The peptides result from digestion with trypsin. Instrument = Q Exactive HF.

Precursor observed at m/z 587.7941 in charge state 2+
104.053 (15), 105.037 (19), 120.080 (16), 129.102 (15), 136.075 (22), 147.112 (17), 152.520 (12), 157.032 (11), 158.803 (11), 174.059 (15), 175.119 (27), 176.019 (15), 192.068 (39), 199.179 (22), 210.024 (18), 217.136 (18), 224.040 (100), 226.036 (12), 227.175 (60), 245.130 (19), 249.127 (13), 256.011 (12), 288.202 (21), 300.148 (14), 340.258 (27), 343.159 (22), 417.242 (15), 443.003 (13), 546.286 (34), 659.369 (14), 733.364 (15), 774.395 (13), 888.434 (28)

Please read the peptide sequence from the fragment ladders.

At charge 2+, a precursor m/z of 587.7941 gives a neutral mass of 1173.574 Da.

y-ion ladder, read starting at the C-terminus, from H2O plus a proton (19.018):
y1 175.119: +156.101 = R
y2 288.202: +113.083 = L/I
y3 417.242: +129.040 = E
y4 546.286: +129.044 = E
y5 659.369: +113.083 = L/I
y6 774.395: +115.026 = D
y7 888.434: +114.039 = N
MH+ - last y ion: 286.15 = a gap that this step does not resolve

So far the sequence reads {286.15}NDLEELR, with masses in place of the unread parts. Each L may be isoleucine.

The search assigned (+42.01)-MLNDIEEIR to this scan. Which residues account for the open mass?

- (+42.01)-ML: calculated 286.135, observed 286.15
The peptide's calculated mass is 1173.570 Da.

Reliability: secure, 99%
Fragment assignments: y1 175.119, y2 288.202, y3 417.242, y4 546.286, y5 659.369, y6 774.395, y7 888.434, b1 174.059, internal LND 343.159, M immonium 104.053